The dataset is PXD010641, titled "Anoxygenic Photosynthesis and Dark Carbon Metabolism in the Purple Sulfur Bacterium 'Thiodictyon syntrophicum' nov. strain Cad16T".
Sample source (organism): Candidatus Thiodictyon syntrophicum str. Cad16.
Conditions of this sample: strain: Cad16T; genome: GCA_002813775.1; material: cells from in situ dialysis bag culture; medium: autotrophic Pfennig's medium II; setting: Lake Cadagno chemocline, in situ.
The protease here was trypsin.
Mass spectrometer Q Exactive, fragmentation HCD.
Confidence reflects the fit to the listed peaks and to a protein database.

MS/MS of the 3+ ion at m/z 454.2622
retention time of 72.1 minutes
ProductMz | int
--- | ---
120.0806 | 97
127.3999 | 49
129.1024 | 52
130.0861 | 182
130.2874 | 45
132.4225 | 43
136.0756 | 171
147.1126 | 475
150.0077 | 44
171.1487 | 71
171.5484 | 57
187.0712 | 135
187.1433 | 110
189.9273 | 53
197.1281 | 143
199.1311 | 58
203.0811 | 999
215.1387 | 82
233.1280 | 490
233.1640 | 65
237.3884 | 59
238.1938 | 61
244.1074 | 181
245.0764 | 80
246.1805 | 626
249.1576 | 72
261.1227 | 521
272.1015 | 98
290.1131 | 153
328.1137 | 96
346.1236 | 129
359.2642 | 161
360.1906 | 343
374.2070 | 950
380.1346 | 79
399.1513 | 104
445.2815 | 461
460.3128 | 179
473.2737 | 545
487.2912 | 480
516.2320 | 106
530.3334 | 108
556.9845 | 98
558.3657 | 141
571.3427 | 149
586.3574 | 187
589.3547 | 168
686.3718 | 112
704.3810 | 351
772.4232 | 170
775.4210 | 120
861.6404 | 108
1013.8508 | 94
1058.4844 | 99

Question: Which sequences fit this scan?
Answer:
- VPYLLADETIVK - 99%

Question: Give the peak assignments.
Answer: 129.1024: y1-H2O; 130.0861: y1-NH3; 136.0756: immonium Y; 147.1126: y1; 197.1281: b2; 246.1805: y2; 328.1137: int DET-H2O; 346.1236: int DET; 359.2642: y3; 360.1906: b3; 374.2070: int PYL; 445.2815: a4; 460.3128: y4; 473.2737: b4; 487.2912: int PYLL; 558.3657: a5; 571.3427: y5-H2O; 586.3574: b5; 589.3547: y5; 686.3718: y6-H2O; 704.3810: y6; 772.4232: b7; 775.4210: y7

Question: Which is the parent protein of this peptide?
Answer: Light-harvesting protein (THSYN_30995, A0A2K8UII6), residues 3 to 14.

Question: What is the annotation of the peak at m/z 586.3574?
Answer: m/z 586.3574 corresponds to b5, i.e. the first 5 residues (VPYLL), charge 1+.